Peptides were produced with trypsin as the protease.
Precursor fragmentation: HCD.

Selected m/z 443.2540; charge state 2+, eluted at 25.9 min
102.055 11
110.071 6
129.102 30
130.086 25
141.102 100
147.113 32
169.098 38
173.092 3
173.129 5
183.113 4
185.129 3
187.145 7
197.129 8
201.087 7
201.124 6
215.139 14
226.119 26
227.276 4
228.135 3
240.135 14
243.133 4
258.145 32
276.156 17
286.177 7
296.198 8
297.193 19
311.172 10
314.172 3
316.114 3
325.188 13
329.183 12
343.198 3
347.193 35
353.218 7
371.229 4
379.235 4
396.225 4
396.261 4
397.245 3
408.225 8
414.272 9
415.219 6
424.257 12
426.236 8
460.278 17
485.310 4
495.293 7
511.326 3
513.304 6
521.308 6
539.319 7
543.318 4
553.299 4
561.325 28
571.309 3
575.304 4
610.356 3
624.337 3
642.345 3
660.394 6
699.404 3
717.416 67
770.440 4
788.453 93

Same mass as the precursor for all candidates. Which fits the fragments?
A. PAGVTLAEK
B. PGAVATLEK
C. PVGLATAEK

Selected: A, PAGVTLAEK. For the b and y ions, the match counts are 14 for A, 9 for B and 7 for C.

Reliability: 90%
Fragment ions:
a2: 141.10
y8: 788.45
y7: 717.42
b2: 169.10
y3: 347.19
y1: 147.11
y2-18: 258.15
y1-18: 129.10
y5: 561.33
b3: 226.12
y1-17: 130.09
a4: 297.19
y2: 276.16
y4: 460.28
internal TL: 215.14
b4: 325.19
y3-18: 329.18
imm E: 102.06
b5: 426.24
b5-18: 408.23
internal TL-18: 197.13
internal AE: 201.09
b6: 539.32
internal TLA: 286.18
internal TL-28: 187.15
y6: 660.39
internal TLAE: 415.22
internal VT: 201.12
b6-18: 521.31
internal VT-28: 173.13
internal GVTL: 371.23
y8-18: 770.44
y5-18: 543.32
internal VT-18: 183.11
a6: 511.33
b7: 610.36
internal LA: 185.13
internal AGV: 228.14
y7-18: 699.40
internal AE-28: 173.09
internal LAE: 314.17